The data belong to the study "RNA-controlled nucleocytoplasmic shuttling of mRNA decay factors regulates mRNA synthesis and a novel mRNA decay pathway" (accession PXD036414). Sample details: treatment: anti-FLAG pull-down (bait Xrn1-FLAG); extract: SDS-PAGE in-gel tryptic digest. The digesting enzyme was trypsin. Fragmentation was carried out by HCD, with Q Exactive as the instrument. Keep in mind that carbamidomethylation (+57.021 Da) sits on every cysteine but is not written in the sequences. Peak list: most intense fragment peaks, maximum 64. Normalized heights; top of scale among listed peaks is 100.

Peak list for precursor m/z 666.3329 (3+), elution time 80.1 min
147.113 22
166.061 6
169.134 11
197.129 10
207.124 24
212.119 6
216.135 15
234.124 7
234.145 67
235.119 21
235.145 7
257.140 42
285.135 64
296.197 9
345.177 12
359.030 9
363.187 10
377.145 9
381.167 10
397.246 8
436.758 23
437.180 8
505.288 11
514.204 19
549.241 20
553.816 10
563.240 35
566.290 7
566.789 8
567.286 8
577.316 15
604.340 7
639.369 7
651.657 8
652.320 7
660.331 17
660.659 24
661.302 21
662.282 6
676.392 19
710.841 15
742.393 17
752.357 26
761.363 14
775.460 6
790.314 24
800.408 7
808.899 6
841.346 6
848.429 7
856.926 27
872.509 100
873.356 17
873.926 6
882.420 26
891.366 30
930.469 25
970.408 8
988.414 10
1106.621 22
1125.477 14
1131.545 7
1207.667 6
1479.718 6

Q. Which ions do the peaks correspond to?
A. 147.113: y1 +K | 234.145: y2 +S | 363.187: y3 +E | 577.316: y5 +TI | 676.392: y6 +V | 775.460: y7 +V | 872.509: y8 +P | 436.758: y8^2 | 505.288: y9^2 +H | 1106.621: y10 +P | 553.816: y10^2 | 1207.667: y11 +T | 604.340: y11^2 | 742.393: y13^2 +FE | 856.926: y15^2 +ND | 930.469: y16^2 +F | 285.135: b2 +HF | 514.204: b4 +ND | 790.314: b6 +FE | 891.366: b7 +T | 988.414: b8 +P | 1125.477: b9 +H | 563.240: b9^2 | 661.302: b11^2 +PV | 710.841: b12^2 +V | 761.363: b13^2 +T | 882.420: b15^2 +IE | 216.135: y2-H2O | 345.177: y3-H2O | 381.167: b3-H2O | 873.356: b7-H2O | 437.180: b7-H2O^2 | 970.408: b8-H2O | 752.357: b13-H2O^2 | 808.899: b14-H2O^2 | 257.140: a2 | 660.331: prec-H2O^3 | 660.659: prec-NH3^3 | 169.134: internal PV-CO | 197.129: internal PV | 207.124: internal PH-CO | 235.119: internal PH | 296.197: internal PVV | 377.145: internal FND | 397.246: internal PVVT | 639.369: internal PVVTIE

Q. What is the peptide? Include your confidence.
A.
1. HFNDFETPHPVVTIESK - 99%

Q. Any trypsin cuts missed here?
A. None.

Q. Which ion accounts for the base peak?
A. For m/z 872.509, the assignment is y8: the last 8 residues (PVVTIESK), charge 1+.

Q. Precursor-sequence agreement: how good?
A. Since the calculated m/z is 666.3303, the error works out to +3.9 ppm.

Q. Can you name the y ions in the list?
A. y1, y2, y3, y5, y6, y7, y8, y9, y10, y11, y13, y15 and y16.